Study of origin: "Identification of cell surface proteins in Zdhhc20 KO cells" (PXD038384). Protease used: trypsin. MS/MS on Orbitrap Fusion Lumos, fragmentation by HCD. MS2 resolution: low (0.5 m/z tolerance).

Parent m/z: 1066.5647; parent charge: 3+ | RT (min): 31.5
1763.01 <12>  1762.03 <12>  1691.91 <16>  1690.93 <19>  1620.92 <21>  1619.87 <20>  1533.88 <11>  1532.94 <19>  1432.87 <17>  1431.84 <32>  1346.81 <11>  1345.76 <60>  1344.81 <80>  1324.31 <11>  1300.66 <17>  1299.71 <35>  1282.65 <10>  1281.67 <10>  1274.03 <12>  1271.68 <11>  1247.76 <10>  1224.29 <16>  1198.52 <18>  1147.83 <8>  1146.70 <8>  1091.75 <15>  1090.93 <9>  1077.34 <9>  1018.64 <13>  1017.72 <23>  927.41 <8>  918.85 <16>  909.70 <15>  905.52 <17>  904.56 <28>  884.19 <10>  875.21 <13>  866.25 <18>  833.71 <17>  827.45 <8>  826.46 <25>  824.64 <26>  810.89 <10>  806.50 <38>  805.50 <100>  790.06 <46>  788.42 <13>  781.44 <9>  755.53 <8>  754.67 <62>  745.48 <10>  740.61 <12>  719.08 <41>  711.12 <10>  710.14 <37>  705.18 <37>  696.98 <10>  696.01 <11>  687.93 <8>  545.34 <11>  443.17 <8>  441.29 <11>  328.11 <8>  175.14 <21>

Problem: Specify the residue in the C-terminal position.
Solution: Arginine, written R.

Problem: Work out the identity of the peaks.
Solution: 175.14 = y1 +R | 545.34 = y5 | 805.50 = y7 +PY | 904.56 = y8 +V | 1146.70 = y10 +EL | 1247.76 = y11 +T | 1344.81 = y12 +P | 1431.84 = y13 +S | 1532.94 = y14 +T | 1619.87 = y15 +S | 810.89 = y15(2+) | 1690.93 = y16 +A | 1762.03 = y17 +A | 443.17 = b4 | 826.46 = b7 +VQR | 1198.52 = b11 | 1299.71 = b12 +T | 719.08 = b13(2+) +H | 754.67 = b14(2+) +A | 790.06 = b15(2+) +A | 833.71 = b16(2+) +S | 884.19 = b17(2+) +T | 927.41 = b18(2+) +S | 1090.93 = b21(2+) +PTE | 788.42 = y7-NH3 | 1281.67 = b12-H2O | 824.64 = b16-H2O(2+) | 875.21 = b17-H2O(2+) | 1271.68 = a12 | 1017.72 = y9 or b20-H2O(2+) | 806.50 = y7+i | 827.45 = b7+i | 1300.66 = b12+i | 1345.76 = y12+i | 1432.87 = y13+i | 1533.88 = y14+i | 1620.92 = y15+i | 1691.91 = y16+i | 1763.01 = y17+i

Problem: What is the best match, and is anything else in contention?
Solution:
#1 ITNNVQRPGFATHAASTSPTELVPYGLSLR (confidence 0.99)